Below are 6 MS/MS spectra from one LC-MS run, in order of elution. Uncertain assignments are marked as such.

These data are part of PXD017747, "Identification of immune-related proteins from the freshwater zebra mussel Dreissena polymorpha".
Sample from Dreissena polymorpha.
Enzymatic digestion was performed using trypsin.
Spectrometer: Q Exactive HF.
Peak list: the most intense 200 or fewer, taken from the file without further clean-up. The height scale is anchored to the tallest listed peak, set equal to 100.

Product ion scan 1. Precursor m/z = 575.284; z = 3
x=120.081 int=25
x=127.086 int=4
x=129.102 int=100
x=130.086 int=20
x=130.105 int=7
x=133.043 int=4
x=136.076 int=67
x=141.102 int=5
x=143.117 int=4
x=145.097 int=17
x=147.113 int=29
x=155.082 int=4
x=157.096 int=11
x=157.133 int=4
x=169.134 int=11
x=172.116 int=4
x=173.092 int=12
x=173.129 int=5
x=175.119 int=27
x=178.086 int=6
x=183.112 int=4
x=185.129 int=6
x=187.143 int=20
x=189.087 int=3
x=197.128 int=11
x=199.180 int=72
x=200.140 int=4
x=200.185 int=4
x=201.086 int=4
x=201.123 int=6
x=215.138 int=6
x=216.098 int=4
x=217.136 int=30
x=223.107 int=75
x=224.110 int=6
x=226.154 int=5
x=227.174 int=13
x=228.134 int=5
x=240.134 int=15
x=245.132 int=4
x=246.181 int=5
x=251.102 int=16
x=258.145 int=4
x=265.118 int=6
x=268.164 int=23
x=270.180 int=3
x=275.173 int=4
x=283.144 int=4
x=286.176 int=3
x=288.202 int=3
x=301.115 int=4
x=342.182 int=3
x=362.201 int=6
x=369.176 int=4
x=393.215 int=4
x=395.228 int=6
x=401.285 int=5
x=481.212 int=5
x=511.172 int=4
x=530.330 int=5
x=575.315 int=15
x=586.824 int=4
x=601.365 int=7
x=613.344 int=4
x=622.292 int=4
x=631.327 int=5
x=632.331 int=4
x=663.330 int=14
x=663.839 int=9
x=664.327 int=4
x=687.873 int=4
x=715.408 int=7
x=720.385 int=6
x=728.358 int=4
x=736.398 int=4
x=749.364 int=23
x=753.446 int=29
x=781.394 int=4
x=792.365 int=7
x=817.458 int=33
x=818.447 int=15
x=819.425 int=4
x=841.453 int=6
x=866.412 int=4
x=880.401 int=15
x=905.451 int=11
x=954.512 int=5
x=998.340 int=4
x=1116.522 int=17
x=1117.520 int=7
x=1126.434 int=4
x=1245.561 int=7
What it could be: not identified

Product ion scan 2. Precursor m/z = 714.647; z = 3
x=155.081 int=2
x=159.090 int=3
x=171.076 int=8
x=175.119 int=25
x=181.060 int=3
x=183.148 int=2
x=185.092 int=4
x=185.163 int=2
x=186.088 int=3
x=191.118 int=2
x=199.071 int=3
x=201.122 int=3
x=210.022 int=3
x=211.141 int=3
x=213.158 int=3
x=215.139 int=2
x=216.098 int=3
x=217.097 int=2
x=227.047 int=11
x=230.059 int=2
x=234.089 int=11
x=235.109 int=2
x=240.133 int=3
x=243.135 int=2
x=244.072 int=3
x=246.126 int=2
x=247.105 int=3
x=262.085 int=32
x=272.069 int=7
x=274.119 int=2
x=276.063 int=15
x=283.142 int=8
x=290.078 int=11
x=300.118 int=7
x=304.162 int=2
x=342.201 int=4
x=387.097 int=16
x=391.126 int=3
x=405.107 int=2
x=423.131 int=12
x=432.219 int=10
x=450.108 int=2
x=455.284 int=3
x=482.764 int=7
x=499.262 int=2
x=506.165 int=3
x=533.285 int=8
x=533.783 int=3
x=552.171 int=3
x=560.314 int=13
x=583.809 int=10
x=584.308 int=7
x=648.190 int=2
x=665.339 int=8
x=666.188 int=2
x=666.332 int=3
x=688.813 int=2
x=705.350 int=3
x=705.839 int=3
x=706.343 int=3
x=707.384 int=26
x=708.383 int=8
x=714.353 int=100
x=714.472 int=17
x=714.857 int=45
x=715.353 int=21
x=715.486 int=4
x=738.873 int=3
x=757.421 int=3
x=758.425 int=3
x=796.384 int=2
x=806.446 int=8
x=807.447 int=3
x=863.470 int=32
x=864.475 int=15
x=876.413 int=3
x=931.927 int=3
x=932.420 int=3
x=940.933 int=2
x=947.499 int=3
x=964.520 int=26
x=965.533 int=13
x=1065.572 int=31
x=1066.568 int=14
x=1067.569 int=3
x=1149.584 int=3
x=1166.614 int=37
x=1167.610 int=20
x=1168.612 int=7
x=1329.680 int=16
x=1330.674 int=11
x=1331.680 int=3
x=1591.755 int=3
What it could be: not identified

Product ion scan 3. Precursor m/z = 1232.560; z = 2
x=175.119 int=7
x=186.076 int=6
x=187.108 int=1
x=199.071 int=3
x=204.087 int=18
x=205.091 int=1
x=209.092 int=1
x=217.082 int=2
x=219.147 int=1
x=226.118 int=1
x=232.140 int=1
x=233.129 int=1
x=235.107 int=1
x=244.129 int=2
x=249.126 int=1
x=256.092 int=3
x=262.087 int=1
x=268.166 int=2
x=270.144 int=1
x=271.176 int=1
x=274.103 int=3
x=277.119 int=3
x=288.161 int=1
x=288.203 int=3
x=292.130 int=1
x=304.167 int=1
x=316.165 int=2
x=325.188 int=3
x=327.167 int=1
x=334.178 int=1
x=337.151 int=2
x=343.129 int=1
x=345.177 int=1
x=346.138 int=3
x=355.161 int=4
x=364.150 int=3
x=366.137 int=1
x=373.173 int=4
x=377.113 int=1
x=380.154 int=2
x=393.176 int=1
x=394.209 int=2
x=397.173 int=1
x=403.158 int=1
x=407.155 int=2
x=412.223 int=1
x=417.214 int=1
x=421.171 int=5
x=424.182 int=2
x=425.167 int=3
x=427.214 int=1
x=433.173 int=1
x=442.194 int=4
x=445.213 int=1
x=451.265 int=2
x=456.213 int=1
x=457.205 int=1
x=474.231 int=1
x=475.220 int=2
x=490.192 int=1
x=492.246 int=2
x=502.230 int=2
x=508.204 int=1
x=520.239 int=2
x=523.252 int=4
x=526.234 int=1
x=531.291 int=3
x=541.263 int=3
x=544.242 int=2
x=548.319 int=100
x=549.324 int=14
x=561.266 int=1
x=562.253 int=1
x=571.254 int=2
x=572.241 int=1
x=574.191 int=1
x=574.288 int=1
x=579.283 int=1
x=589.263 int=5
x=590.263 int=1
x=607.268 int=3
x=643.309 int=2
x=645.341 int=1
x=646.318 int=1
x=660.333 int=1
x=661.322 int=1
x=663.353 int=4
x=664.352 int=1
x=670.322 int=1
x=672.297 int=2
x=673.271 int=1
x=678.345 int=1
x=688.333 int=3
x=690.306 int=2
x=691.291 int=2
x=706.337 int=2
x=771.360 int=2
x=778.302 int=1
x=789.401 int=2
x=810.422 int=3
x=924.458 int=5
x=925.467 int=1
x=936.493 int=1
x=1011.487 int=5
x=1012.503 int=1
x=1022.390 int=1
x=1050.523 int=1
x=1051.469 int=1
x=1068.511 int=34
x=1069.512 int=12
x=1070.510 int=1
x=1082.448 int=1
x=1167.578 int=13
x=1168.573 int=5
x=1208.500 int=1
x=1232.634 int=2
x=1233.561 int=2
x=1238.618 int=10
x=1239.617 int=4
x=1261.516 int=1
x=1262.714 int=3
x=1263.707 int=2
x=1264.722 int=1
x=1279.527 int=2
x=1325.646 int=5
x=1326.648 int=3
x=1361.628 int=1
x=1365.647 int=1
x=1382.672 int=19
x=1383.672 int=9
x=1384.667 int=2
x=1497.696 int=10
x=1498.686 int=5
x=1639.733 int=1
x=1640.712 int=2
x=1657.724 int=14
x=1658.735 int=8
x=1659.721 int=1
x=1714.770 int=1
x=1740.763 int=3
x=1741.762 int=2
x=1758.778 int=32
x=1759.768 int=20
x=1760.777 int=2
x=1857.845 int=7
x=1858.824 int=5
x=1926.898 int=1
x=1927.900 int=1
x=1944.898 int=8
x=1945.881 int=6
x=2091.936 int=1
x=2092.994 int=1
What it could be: not identified

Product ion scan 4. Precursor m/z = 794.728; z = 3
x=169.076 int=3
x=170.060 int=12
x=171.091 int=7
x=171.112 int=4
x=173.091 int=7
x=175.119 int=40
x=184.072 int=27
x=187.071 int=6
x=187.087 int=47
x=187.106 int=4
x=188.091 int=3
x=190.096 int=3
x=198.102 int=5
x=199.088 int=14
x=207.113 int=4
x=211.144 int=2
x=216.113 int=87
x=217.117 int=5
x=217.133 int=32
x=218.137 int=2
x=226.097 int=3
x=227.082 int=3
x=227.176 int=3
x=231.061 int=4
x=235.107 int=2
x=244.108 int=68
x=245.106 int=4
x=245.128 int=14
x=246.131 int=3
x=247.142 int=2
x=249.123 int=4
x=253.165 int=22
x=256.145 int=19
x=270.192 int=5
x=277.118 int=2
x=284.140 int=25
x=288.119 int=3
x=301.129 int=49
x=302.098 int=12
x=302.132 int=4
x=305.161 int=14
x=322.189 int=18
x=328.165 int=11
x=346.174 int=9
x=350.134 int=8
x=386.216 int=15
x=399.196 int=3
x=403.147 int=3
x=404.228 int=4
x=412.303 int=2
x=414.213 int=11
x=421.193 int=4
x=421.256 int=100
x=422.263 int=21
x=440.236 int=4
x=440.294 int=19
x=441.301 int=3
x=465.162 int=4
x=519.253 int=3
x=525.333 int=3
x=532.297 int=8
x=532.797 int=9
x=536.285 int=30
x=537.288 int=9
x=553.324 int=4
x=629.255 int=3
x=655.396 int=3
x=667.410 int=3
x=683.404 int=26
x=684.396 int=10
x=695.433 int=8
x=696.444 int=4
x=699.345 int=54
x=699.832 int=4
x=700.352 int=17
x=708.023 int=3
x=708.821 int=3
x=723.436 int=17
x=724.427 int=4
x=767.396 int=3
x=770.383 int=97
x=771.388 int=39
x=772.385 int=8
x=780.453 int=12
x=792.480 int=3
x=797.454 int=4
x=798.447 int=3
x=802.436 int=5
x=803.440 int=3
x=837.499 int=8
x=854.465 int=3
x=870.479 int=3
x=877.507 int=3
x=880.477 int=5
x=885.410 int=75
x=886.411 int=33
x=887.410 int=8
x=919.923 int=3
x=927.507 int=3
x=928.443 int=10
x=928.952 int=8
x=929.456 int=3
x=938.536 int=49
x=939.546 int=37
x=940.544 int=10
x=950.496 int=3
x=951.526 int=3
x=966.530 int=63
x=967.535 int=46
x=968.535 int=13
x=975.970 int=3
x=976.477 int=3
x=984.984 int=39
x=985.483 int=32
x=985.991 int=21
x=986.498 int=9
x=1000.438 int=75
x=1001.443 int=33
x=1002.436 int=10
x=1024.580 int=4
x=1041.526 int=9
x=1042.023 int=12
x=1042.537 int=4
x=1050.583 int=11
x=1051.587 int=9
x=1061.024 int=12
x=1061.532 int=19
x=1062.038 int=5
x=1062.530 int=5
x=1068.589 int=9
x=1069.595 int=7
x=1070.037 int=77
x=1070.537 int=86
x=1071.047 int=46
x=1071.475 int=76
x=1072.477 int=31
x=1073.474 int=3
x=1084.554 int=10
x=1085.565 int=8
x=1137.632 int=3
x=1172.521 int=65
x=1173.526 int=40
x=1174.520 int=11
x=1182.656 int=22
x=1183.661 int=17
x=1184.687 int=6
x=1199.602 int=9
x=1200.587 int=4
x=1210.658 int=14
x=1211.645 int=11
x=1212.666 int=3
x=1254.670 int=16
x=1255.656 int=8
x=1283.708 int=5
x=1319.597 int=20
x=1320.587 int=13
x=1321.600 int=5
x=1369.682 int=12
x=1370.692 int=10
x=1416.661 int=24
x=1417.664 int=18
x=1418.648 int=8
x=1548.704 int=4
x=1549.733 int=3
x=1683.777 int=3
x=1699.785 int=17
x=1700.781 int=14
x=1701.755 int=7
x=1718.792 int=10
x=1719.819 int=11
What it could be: no confident match

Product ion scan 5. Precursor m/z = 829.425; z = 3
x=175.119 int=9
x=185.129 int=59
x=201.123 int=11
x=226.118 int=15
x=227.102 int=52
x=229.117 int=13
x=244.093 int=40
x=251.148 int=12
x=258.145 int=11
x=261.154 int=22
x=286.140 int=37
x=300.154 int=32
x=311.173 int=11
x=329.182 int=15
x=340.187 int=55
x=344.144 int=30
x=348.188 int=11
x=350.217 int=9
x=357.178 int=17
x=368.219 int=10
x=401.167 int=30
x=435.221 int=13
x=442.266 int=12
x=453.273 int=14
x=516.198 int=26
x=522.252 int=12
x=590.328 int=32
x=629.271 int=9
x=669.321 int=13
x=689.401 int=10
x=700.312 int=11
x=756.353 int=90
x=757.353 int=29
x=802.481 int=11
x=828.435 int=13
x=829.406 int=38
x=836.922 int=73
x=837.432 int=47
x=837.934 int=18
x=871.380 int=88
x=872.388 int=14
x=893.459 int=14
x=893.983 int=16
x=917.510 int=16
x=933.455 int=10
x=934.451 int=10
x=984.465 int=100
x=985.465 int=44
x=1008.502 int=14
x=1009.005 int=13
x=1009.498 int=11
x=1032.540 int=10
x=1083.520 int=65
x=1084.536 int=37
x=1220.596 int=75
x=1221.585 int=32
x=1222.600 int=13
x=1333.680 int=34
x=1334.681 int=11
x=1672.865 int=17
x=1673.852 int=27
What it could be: no confident match

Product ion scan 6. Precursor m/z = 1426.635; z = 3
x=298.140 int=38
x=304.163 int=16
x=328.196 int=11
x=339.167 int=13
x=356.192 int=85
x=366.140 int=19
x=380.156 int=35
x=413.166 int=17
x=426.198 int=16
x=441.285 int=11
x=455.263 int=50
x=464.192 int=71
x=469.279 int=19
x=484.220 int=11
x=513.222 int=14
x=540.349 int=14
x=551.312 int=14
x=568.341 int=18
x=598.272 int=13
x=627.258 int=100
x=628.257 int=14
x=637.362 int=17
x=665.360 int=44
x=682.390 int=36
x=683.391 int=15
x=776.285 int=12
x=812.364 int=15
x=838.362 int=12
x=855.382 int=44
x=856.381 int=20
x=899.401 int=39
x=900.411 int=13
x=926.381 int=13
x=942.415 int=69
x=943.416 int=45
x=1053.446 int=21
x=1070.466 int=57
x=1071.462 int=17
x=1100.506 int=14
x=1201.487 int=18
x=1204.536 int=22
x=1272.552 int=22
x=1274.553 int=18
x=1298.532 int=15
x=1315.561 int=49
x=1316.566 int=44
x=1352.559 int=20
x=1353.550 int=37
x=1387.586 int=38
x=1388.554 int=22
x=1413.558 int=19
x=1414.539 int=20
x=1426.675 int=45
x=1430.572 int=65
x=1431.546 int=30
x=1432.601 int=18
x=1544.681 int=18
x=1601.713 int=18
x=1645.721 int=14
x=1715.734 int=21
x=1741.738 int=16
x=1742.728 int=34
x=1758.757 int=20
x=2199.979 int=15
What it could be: none found